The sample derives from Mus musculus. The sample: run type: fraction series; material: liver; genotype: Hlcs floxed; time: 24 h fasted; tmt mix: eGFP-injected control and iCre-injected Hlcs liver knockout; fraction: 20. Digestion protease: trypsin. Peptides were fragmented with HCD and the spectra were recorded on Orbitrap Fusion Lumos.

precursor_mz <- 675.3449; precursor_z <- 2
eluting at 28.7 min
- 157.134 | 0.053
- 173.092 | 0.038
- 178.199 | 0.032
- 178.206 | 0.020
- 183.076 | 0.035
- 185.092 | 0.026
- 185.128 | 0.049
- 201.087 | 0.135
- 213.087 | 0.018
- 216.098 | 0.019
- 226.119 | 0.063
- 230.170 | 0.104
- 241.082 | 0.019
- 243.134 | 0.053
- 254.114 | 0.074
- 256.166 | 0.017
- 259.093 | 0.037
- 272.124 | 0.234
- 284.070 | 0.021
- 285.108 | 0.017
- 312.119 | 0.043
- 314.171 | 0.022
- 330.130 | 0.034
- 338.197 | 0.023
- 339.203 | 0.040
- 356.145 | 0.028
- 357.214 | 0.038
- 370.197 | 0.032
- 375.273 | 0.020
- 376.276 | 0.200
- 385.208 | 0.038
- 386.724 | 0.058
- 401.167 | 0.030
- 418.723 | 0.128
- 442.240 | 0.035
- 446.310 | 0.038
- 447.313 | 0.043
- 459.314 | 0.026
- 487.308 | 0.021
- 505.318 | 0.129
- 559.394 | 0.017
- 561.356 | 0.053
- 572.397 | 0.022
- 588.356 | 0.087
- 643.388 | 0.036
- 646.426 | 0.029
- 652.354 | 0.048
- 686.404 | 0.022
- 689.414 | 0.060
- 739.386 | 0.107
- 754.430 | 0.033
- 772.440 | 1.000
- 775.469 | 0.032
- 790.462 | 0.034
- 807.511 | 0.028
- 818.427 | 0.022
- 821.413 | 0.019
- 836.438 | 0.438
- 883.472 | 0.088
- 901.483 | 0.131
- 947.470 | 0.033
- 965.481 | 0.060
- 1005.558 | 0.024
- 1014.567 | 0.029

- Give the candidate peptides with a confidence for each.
  EAALEPSM(+15.99)EK(+229.16) (0.99)

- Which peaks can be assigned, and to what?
  173.092 → a2
183.076 → b2-H2O
201.087 → b2
230.170 → whole tag
254.114 → b3-H2O
256.166 → AAL internal
272.124 → b3
314.171 → ALE internal
357.214 → a4
376.276 → y1
385.208 → b4
386.724 → y5-CH4SO^2+
418.723 → y5^2+
487.308 → y2-H2O
505.318 → y2
588.356 → y3-CH4SO
652.354 → y3
739.386 → y4
772.440 → y5-CH4SO
818.427 → y5-H2O
836.438 → y5
901.483 → y6-CH4SO
947.470 → y6-H2O
965.481 → y6
1014.567 → y7-CH4SO